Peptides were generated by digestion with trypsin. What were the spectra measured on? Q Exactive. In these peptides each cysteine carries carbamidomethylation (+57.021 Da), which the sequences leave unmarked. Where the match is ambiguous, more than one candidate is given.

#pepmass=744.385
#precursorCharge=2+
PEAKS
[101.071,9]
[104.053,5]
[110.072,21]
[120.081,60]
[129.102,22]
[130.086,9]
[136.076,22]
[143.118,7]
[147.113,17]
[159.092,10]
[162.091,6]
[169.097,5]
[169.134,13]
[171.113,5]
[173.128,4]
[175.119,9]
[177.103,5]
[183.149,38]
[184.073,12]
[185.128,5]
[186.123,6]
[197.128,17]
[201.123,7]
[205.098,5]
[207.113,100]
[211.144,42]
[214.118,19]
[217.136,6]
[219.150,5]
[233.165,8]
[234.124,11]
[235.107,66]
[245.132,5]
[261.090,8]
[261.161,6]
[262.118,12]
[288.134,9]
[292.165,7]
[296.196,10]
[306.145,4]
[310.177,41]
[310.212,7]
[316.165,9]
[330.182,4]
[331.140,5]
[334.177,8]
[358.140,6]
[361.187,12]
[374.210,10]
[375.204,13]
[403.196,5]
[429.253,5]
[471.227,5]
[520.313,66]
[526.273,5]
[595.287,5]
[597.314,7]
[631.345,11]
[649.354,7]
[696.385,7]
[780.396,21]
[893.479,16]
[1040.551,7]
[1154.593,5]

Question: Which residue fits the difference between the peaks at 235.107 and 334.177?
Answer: The observed gap, 99.070, agrees with the residue mass of valine (V), 99.068.

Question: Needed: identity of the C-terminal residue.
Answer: K, that is, lysine.

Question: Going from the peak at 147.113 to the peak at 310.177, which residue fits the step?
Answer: The separation is 163.064, consistent with tyrosine (Y) at residue mass 163.063.

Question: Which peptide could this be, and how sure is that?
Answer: SFVNFIMEPIYK
Estimated confidence: very strong, 99%

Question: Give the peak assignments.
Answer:
- a2, 207.113
- y4, 520.313
- b2, 235.107
- immonium F, 120.081
- internal PI, 211.144
- y2, 310.177
- internal PI-CO, 183.149
- y1-H2O, 129.102
- immonium Y, 136.076
- y6, 780.396
- internal VN, 214.118
- y1, 147.113
- y7, 893.479
- internal NFI, 375.204
- internal FVN, 361.187
- internal NF, 262.118
- internal NF-CO, 234.124
- y5-H2O, 631.345
- internal PIY, 374.210
- y1-NH3, 130.086
- b3-H2O, 316.165
- b3, 334.177
- internal FI-CO, 233.165
- internal ME, 261.090
- y5, 649.354
- y8, 1040.551
- y2-H2O, 292.165
- internal MEP, 358.140
- internal IM-CO, 217.136
- internal VN-CO, 186.123
- internal FI, 261.161
- immonium M, 104.053
- internal IM, 245.132
- y9, 1154.593
- internal IMEP, 471.227
- b5, 595.287

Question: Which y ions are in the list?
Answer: y1, y2, y4, y5, y6, y7, y8 and y9.

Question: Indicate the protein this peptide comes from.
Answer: U5 small nuclear ribonucleoprotein component (NCU02572, Q7SHP3), residues 381 to 392.